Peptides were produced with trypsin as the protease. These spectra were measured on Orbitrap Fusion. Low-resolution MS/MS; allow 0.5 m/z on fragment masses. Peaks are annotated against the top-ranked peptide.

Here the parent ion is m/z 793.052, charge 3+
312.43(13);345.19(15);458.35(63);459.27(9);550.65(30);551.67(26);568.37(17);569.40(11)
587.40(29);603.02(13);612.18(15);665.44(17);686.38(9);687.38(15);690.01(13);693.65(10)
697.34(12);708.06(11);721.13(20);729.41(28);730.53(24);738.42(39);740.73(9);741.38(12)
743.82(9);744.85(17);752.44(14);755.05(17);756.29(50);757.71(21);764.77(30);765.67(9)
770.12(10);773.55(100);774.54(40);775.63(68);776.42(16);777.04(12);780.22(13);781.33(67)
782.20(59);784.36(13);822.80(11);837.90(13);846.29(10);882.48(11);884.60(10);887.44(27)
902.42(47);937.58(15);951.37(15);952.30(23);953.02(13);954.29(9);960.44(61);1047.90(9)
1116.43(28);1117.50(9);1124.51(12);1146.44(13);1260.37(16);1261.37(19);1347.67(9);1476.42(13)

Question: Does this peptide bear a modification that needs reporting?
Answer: No modification to report.

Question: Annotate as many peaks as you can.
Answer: y4 = 458.35 | y4 isotope = 459.27 | y5 = 587.40 | y6 = 686.38 | b13-H2O²⁺ = 729.41 | b13²⁺ = 738.42 | y7 = 773.55 | y7 isotope = 774.54 | b15²⁺ = 846.29 | y8-H2O = 884.60 | y8 = 902.42 | b17²⁺ = 960.44

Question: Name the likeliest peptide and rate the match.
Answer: KPPTQTEESFDNTESVEPLTK (prob. 99%)

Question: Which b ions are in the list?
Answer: b13, b15 and b17.

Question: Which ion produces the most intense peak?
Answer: m/z 773.55 is identified as y7, representing the last 7 residues (SVEPLTK), charge 1+.

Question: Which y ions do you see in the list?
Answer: y4, y5, y6, y7 and y8.